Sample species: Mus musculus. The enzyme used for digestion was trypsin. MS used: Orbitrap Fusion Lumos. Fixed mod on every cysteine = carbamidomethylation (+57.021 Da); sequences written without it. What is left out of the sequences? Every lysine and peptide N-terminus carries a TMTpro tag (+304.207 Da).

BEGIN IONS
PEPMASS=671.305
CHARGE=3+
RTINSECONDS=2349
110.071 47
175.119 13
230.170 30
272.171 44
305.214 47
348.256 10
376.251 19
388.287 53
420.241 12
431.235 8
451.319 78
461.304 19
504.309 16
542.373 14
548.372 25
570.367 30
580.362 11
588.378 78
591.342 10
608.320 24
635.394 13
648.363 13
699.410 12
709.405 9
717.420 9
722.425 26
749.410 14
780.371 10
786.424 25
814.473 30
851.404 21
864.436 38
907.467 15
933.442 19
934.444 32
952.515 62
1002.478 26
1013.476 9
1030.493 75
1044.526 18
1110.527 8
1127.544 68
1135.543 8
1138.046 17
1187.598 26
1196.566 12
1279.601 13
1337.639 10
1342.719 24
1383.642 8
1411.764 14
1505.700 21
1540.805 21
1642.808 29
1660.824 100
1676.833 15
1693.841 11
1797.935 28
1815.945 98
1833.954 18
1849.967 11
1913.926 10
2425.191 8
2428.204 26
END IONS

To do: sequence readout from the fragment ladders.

The precursor at m/z 671.305, charge 3+, has a neutral mass of 2010.893 Da.

y series, read from the C-terminus, starting from water plus a proton (19.018):
y1 451.319: +432.301 = K(+304.21)
y2 588.378: +137.059 = H
y3 717.420: +129.042 = E
y4 814.473: +97.053 = P
Last y ion to whole peptide (MH+): 1197.43 = an unread stretch

b fragments, read from the N-terminus, starting with one proton (1.007):
b1 376.251: +375.244 = A with the terminal +304.21
b2 504.309: +128.058 = Q
b3 591.342: +87.033 = S
b4 648.363: +57.021 = G
b5 749.410: +101.047 = T
b6 864.436: +115.026 = D

The complement of y 814.473 lies 334.00 from b 864.436: an unread stretch

The steps fix AQSGTD[gap 334.00]PEHK, where a mass stands for residues that they leave open.

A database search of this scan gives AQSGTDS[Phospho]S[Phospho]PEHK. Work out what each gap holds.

The gap of 334.00 is S[Phospho]S[Phospho], calculated 333.997.
The peptide's calculated mass is 2010.895 Da.

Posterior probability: 99%
Ion assignments:
m/z 451.319: y1 +K
m/z 588.378: y2 +H
m/z 717.420: y3 +E
m/z 814.473: y4 +P
m/z 376.251: b1 +A
m/z 504.309: b2 +Q
m/z 591.342: b3 +S
m/z 648.363: b4 +G
m/z 749.410: b5 +T
m/z 864.436: b6 +D
m/z 570.367: y2-H2O
m/z 699.410: y3-H2O
m/z 348.256: a1
m/z 110.071: H immonium
m/z 305.214: cleaved tag